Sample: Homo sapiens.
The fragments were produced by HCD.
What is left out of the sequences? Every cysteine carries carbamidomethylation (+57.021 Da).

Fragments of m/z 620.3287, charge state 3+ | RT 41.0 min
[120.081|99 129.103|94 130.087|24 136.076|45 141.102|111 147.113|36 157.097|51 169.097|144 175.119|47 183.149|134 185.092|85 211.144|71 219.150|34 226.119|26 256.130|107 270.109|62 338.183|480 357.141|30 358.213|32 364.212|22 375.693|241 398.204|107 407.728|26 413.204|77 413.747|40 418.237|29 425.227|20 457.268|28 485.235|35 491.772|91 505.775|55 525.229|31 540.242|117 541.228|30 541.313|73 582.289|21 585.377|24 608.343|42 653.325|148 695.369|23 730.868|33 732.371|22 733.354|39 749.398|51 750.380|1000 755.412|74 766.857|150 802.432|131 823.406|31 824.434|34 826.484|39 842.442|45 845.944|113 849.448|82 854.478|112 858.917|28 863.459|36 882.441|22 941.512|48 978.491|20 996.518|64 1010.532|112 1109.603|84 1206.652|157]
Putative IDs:
1. APSPGDKPIFVPLSN(+0.98)YR (99%)
PTMs: deamidation on N15
Elemental formula: C86H131N21O25
Error: +1.0 ppm
Share of listed intensity explained: 76%
Bonds covered: 12 of 16
Taxon: Homo sapiens
Peaks accounted for:
- 120.081: F immonium
- 136.076: Y immonium
- 141.102: a2
- 157.097: internal PS-CO
- 169.097: b2
- 175.119: y1
- 183.149: internal PI-CO
- 185.092: internal PS
- 211.144: internal PI
- 256.130: b3
- 270.109: internal PGD
- 338.183: y2
- 357.141: internal SPGD
- 358.213: internal PIF
- 375.693: b8++
- 398.204: internal PGDK
- 413.204: internal PLSN(+0.98)
- 425.227: y7++
- 505.775: b10++
- 525.229: b6
- 540.242: y4
- 582.289: internal PSPGDK
- 608.343: internal PGDKPI
- 653.325: b7
- 695.369: b14-NH3++
- 732.371: b8-H2O
- 733.354: b8-NH3
- 750.380: b8
- 802.432: y14++
- 845.944: y15++
- 849.448: y7
- 863.459: b9
- 996.518: y8
- 1010.532: b10
- 1109.603: b11
- 1206.652: b12